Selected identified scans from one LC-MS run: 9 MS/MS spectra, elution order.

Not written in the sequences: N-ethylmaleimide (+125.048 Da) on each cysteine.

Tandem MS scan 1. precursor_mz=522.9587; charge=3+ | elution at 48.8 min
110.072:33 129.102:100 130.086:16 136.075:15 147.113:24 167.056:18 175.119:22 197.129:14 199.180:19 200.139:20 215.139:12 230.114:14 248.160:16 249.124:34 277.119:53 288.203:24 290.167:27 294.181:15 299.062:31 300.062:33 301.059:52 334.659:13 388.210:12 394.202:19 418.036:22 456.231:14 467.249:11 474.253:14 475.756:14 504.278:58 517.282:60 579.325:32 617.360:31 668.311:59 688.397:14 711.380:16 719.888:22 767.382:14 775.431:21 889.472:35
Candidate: KELAHVNSAIGAQTK
Confidence: high
Calculated monoisotopic mass: 1565.8526 Da
Mass error: +1.1 ppm
Cleavages seen: 9 of 14
Residues the ladder does not order: E2-H5, G11-Q13
Fragment assignments:
110.072 33 immonium H
129.102 100 y1-H2O
130.086 16 y1-NH3
136.075 15 ?
147.113 24 y1
167.056 18 ?
175.119 22 ?
197.129 14 ?
199.180 19 ?
200.139 20 ?
215.139 12 ?
230.114 14 internal-QT
248.160 16 y2
249.124 34 ?
277.119 53 ?
288.203 24 ?
290.167 27 b5++
294.181 15 ?
299.062 31 ?
300.062 33 ?
301.059 52 ?
334.659 13 ?
388.210 12 b7-NH3++
394.202 19 ?
418.036 22 ?
456.231 14 ?
467.249 11 ?
474.253 14 ?
475.756 14 b9++
504.278 58 y5
517.282 60 parent-NH3+++
579.325 32 b5
617.360 31 y6
668.311 59 ?
688.397 14 y7
711.380 16 y14-NH3++
719.888 22 y14++
767.382 14 ?
775.431 21 y8
889.472 35 y9

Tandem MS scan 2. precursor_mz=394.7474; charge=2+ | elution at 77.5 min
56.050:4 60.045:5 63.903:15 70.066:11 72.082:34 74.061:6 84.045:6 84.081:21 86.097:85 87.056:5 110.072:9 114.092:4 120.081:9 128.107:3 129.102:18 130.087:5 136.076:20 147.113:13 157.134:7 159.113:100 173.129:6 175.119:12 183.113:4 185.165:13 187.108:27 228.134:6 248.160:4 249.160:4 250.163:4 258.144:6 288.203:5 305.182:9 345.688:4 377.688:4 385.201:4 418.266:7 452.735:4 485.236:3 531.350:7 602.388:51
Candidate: SVALLGTK
Confidence: high
Calculated monoisotopic mass: 787.4804 Da
Mass error: -0.1 ppm
Cleavages seen: 6 of 7
Residues the ladder does not order: S1-V2
Fragment assignments:
56.050 4 ?
60.045 5 a1
63.903 15 ?
70.066 11 ?
72.082 34 immonium V
74.061 6 immonium T
84.045 6 ?
84.081 21 immonium K-NH3
86.097 85 immonium L/I
87.056 5 ?
110.072 9 ?
114.092 4 ?
120.081 9 ?
128.107 3 ?
129.102 18 y1-H2O
130.087 5 y1-NH3
136.076 20 ?
147.113 13 y1
157.134 7 ?
159.113 100 a2
173.129 6 ?
175.119 12 ?
183.113 4 ?
185.165 13 ?
187.108 27 b2
228.134 6 ?
248.160 4 y2
249.160 4 ?
250.163 4 ?
258.144 6 b3
288.203 5 ?
305.182 9 y3
345.688 4 ?
377.688 4 ?
385.201 4 ?
418.266 7 y4
452.735 4 ?
485.236 3 ?
531.350 7 y5
602.388 51 y6

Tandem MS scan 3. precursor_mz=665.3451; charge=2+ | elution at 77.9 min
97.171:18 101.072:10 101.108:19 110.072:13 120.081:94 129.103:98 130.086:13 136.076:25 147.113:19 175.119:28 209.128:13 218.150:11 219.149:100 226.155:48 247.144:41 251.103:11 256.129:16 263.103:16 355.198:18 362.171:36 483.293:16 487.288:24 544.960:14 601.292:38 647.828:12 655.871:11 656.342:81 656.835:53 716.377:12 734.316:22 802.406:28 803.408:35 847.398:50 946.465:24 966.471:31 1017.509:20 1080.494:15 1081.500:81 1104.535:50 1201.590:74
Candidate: KPSAVLTETCR
Confidence: high
Calculated monoisotopic mass: 1328.6758 Da
Mass error: -0.1 ppm
Cleavages seen: 7 of 10
Residues the ladder does not order: T7-C10
Fragment assignments:
97.171 18 ?
101.072 10 ?
101.108 19 a1
110.072 13 ?
120.081 94 ?
129.103 98 ?
130.086 13 ?
136.076 25 ?
147.113 19 ?
175.119 28 y1
209.128 13 b2-NH3
218.150 11 ?
219.149 100 ?
226.155 48 b2
247.144 41 ?
251.103 11 ?
256.129 16 internal-PSA
263.103 16 ?
355.198 18 internal-PSAV
362.171 36 ?
483.293 16 b5
487.288 24 ?
544.960 14 ?
601.292 38 y10++
647.828 12 ?
655.871 11 ?
656.342 81 parent-H2O++
656.835 53 parent-NH3++
716.377 12 ?
734.316 22 y5
802.406 28 ?
803.408 35 ?
847.398 50 y6
946.465 24 y7
966.471 31 ?
1017.509 20 y8
1080.494 15 ?
1081.500 81 ?
1104.535 50 y9
1201.590 74 y10
Probably co-isolated: VFDYSNNPTAAK (2+), giving y1 147.113, y2 218.150, b2 247.144, b3 362.171, y5 487.288, y8 802.406, y10 1080.494

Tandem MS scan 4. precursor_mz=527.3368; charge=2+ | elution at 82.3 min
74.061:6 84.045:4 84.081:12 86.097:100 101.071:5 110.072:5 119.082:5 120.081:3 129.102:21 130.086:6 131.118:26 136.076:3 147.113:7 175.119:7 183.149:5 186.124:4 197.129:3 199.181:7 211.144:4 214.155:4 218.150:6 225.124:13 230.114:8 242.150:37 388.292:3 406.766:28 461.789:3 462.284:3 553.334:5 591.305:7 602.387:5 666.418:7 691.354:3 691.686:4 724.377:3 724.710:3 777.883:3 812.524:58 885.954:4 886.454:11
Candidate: LQPIVDKIK
Confidence: fairly high
Calculated monoisotopic mass: 1052.6594 Da
Mass error: -0.3 ppm
Cleavages seen: 4 of 8
Residues the ladder does not order: L1-Q2, P3-I4, V5-D6, K7-I8
Fragment assignments:
74.061 6 ?
84.045 4 immonium Q-NH3
84.081 12 immonium K-NH3
86.097 100 immonium L/I
101.071 5 immonium Q
110.072 5 ?
119.082 5 ?
120.081 3 ?
129.102 21 y1-H2O
130.086 6 y1-NH3
131.118 26 ?
136.076 3 ?
147.113 7 y1
175.119 7 ?
183.149 5 internal-PI-CO
186.124 4 ?
197.129 3 ?
199.181 7 ?
211.144 4 internal-PI
214.155 4 a2
218.150 6 ?
225.124 13 b2-NH3
230.114 8 ?
242.150 37 b2
388.292 3 y3
406.766 28 y7++
461.789 3 y8-H2O++
462.284 3 y8-NH3++
553.334 5 internal-PIVDK
591.305 7 ?
602.387 5 y5
666.418 7 internal-PIVDKI
691.354 3 ?
691.686 4 ?
724.377 3 ?
724.710 3 ?
777.883 3 ?
812.524 58 y7
885.954 4 ?
886.454 11 ?

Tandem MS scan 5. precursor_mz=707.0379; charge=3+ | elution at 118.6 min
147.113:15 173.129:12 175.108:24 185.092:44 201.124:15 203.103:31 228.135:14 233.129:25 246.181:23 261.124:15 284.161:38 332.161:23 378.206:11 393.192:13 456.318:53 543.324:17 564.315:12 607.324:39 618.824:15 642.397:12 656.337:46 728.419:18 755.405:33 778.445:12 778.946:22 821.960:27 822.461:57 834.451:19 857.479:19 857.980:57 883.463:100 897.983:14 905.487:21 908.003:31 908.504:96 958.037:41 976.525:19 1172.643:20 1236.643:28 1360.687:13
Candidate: RIEEQVQPYAAQVTLAM[Oxidation]R
Confidence: fairly high
Calculated monoisotopic mass: 2118.0892 Da
Mass error: +1.3 ppm
Cleavages seen: 8 of 17
Residues the ladder does not order: R1-Q5, P8-Y9, Q12-V13, T14-L15, A16-R18
Fragment assignments:
147.113 15 ?
173.129 12 ?
175.108 24 ?
185.092 44 ?
201.124 15 ?
203.103 31 ?
228.135 14 ?
233.129 25 ?
246.181 23 ?
261.124 15 ?
284.161 38 ?
332.161 23 internal-PYA
378.206 11 b6++
393.192 13 y3
456.318 53 ?
543.324 17 y5-CH4SO
564.315 12 ?
607.324 39 y5
618.824 15 y11++
642.397 12 y6-CH4SO
656.337 46 b5
728.419 18 ?
755.405 33 b6
778.445 12 ?
778.946 22 ?
821.960 27 ?
822.461 57 ?
834.451 19 y7
857.479 19 ?
857.980 57 ?
883.463 100 b7
897.983 14 ?
905.487 21 y8
908.003 31 ?
908.504 96 ?
958.037 41 ?
976.525 19 y9
1172.643 20 y11-CH4SO
1236.643 28 y11
1360.687 13 ?

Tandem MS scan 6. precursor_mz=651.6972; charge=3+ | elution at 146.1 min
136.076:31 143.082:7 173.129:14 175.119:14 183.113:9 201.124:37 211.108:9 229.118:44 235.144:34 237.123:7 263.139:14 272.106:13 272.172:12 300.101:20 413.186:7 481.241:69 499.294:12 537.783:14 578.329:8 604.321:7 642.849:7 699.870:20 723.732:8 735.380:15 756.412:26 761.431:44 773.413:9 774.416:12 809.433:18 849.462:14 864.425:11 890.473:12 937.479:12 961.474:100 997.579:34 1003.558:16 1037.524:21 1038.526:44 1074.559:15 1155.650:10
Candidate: AALSVLNESAPLLNEKQR
Confidence: fairly high
Calculated monoisotopic mass: 1952.0691 Da
Mass error: +0.3 ppm
Cleavages seen: 8 of 17
Residues the ladder does not order: S4-V5, S9-A10, P11-Q17
Fragment assignments:
136.076 31 ?
143.082 7 b2
173.129 14 ?
175.119 14 y1
183.113 9 ?
201.124 37 ?
211.108 9 ?
229.118 44 ?
235.144 34 ?
237.123 7 ?
263.139 14 ?
272.106 13 ?
272.172 12 ?
300.101 20 ?
413.186 7 ?
481.241 69 ?
499.294 12 y8++
537.783 14 ?
578.329 8 y10++
604.321 7 ?
642.849 7 y11++
699.870 20 y12++
723.732 8 ?
735.380 15 ?
756.412 26 y13++
761.431 44 ?
773.413 9 ?
774.416 12 ?
809.433 18 ?
849.462 14 y15++
864.425 11 ?
890.473 12 ?
937.479 12 ?
961.474 100 ?
997.579 34 y8
1003.558 16 ?
1037.524 21 ?
1038.526 44 ?
1074.559 15 ?
1155.650 10 y10
Probably co-isolated: EVLPENLDFAR (2+), giving b2 229.118, y6 735.380, y7 864.425, y8 961.474, y9 1074.559

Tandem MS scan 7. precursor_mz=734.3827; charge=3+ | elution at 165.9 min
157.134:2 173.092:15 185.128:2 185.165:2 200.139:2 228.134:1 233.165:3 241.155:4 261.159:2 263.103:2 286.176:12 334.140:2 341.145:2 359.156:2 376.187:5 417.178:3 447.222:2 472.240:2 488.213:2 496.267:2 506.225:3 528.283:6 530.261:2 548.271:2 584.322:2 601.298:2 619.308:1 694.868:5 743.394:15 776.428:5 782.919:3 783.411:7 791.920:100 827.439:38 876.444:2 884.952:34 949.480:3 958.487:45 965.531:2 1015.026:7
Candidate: TAIFDAPPPPRFDTNLVSSR
Confidence: fairly high
Calculated monoisotopic mass: 2200.1277 Da
Mass error: -0.6 ppm
Cleavages seen: 8 of 19
Residues the ladder does not order: T1-A2, P9-D13, T14-R20
Fragment assignments:
157.134 2 internal-AI-CO
173.092 15 b2
185.128 2 internal-AI
185.165 2 ?
200.139 2 internal-NL-CO
228.134 1 internal-NL
233.165 3 internal-IF-CO
241.155 4 ?
261.159 2 internal-IF
263.103 2 internal-FD
286.176 12 b3
334.140 2 internal-FDA
341.145 2 ?
359.156 2 ?
376.187 5 internal-IFD
417.178 3 ?
447.222 2 internal-AIFD
472.240 2 ?
488.213 2 ?
496.267 2 ?
506.225 3 ?
528.283 6 ?
530.261 2 b5-H2O
548.271 2 b5
584.322 2 ?
601.298 2 b6-H2O
619.308 1 b6
694.868 5 y12++
743.394 15 y13++
776.428 5 y7
782.919 3 y14-H2O++
783.411 7 y14-NH3++
791.920 100 y14++
827.439 38 y15++
876.444 2 y16-NH3++
884.952 34 y16++
949.480 3 y17-H2O++
958.487 45 y17++
965.531 2 ?
1015.026 7 y18++

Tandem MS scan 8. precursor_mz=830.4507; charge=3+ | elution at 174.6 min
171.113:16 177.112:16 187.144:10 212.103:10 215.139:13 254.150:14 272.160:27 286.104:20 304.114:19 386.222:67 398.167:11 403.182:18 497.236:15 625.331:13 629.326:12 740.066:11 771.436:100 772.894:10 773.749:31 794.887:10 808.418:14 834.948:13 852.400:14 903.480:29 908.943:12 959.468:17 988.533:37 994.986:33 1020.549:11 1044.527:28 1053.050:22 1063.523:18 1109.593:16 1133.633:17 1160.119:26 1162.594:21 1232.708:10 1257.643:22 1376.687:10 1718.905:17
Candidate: GITLEGLHAQLVGSNLDPREIEK
Confidence: fairly high
Calculated monoisotopic mass: 2488.3286 Da
Mass error: +0.7 ppm
Cleavages seen: 10 of 22
Residues the ladder does not order: G1-I2, G6-L7, A9-Q10, G13-D17, P18-K23
Fragment assignments:
171.113 16 b2
177.112 16 ?
187.144 10 internal-IT-CO
212.103 10 ?
215.139 13 internal-IT
254.150 14 b3-H2O
272.160 27 b3
286.104 20 ?
304.114 19 ?
386.222 67 y6++
398.167 11 ?
403.182 18 ?
497.236 15 ?
625.331 13 internal-PREIE
629.326 12 y11++
740.066 11 y20+++
771.436 100 y6
772.894 10 ?
773.749 31 y21+++
794.887 10 ?
808.418 14 ?
834.948 13 y15++
852.400 14 ?
903.480 29 y16++
908.943 12 ?
959.468 17 ?
988.533 37 y18++
994.986 33 ?
1020.549 11 b10
1044.527 28 ?
1053.050 22 y19++
1063.523 18 ?
1109.593 16 y20++
1133.633 17 b11
1160.119 26 y21++
1162.594 21 ?
1232.708 10 b12
1257.643 22 y11
1376.687 10 ?
1718.905 17 b17

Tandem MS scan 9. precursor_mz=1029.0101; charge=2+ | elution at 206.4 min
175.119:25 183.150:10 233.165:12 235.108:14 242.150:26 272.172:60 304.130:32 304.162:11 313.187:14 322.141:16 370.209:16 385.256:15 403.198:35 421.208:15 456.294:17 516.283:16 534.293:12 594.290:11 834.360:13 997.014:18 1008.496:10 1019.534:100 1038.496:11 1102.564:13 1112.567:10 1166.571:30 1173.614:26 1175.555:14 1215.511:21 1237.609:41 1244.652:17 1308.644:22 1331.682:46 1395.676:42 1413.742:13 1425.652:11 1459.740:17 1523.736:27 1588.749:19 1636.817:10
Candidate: AGLQVGDQLLEVCGINM[Oxidation]R
Confidence: fairly high
Calculated monoisotopic mass: 2056.0081 Da
Mass error: -1.2 ppm
Cleavages seen: 6 of 17
Residues the ladder does not order: A1-L3, G6-L9, L10-V12, C13-M17
Fragment assignments:
175.119 25 y1
183.150 10 ?
233.165 12 ?
235.108 14 ?
242.150 26 b3
272.172 60 ?
304.130 32 ?
304.162 11 ?
313.187 14 ?
322.141 16 ?
370.209 16 b4
385.256 15 ?
403.198 35 ?
421.208 15 ?
456.294 17 ?
516.283 16 ?
534.293 12 ?
594.290 11 ?
834.360 13 y6
997.014 18 parent-CH4SO++
1008.496 10 ?
1019.534 100 ?
1038.496 11 ?
1102.564 13 ?
1112.567 10 ?
1166.571 30 ?
1173.614 26 ?
1175.555 14 y9
1215.511 21 ?
1237.609 41 ?
1244.652 17 ?
1308.644 22 ?
1331.682 46 ?
1395.676 42 ?
1413.742 13 ?
1425.652 11 ?
1459.740 17 ?
1523.736 27 ?
1588.749 19 y13
1636.817 10 ?

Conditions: Biological source: Drosophila melanogaster. The sample: strain: S2R+; material: cells; genotype: control knockdown (lacZ dsRNA). Proteolysis was carried out with trypsin. MS/MS on Q Exactive Plus, fragmentation by HCD.